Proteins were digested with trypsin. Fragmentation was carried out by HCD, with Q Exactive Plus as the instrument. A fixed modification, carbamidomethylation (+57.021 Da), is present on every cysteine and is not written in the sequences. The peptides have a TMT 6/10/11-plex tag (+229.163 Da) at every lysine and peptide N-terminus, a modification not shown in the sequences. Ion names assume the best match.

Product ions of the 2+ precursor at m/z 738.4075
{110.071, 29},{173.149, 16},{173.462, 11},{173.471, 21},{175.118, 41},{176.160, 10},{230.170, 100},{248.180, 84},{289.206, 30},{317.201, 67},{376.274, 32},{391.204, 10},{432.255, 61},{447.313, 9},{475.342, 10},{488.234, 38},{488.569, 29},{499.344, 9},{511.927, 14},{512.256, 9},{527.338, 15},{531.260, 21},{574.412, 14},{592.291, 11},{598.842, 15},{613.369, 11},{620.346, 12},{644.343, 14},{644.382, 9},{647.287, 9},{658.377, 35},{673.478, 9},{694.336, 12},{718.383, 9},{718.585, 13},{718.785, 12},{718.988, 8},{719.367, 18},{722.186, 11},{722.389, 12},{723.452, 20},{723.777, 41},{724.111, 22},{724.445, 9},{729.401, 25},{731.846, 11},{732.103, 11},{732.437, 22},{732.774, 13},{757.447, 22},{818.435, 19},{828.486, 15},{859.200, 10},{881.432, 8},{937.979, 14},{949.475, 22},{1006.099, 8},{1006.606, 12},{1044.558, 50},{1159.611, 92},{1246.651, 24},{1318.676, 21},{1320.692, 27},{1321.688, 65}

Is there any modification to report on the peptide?
No modification to report.

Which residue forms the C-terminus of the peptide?
Arginine, symbol R.

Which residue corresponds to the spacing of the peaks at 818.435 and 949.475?
Subtraction gives 131.040, which matches the residue mass of methionine (M) (131.040).

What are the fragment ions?
230.170: tag ion | 1159.611: y11 | 317.201: b1 | 432.255: y4 | 1044.558: b8 | 175.118: y1 | 658.377: b4 | 289.206: a1 | 729.401: prec-H2O²⁺ | 949.475: y9 | 757.447: b5 | 818.435: y8 | 719.367: y7 | 828.486: b6 | 527.338: b3 | 499.344: a3

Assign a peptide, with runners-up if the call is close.
SPIMVATDVASR [0.99]